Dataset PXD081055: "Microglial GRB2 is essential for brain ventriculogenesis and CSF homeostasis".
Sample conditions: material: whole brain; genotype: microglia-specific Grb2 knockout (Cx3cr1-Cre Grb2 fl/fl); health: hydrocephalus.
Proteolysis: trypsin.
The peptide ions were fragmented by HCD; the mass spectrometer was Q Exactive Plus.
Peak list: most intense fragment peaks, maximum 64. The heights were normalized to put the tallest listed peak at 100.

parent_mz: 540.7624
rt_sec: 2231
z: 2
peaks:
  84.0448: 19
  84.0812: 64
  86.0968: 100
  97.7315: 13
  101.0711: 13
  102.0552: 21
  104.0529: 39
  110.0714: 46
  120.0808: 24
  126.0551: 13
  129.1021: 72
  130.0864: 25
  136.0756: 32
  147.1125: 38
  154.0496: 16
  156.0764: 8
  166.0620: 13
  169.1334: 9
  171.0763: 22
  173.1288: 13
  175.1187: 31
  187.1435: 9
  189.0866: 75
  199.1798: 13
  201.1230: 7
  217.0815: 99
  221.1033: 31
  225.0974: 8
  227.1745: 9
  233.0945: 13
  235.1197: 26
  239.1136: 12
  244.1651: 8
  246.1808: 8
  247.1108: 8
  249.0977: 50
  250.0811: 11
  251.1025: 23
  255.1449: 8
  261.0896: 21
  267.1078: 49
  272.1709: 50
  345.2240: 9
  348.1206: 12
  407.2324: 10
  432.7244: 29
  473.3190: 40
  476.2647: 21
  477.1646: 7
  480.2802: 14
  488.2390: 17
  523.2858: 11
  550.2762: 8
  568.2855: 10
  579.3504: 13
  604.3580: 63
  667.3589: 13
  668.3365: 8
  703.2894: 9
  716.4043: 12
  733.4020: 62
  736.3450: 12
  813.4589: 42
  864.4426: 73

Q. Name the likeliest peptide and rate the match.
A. SEMEMGLRK (confidence 99%)

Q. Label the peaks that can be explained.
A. Imm-E-H2O = 84.04, Imm-K-NH3 = 84.08, Imm-L/I = 86.10, Imm-E = 102.06, Imm-M = 104.05, y1-H2O = 129.10, y1-NH3 = 130.09, y1 = 147.11, a2 = 189.09, b2 = 217.08, int(EM-CO) = 233.09, int(EM) = 261.09, b3 = 348.12, y7²⁺ = 432.72, y4 = 473.32, b4 = 477.16, y8-H2O²⁺ = 488.24, y5 = 604.36, y6 = 733.40, y7 = 864.44

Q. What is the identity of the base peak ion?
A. m/z 86.0968 corresponds to Imm-L/I, i.e. the immonium ion of leucine or isoleucine.

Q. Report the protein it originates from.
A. Hexokinase-1 (Hk1, P17710), residues 549 to 557.

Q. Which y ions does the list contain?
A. y1, y4, y5, y6 and y7.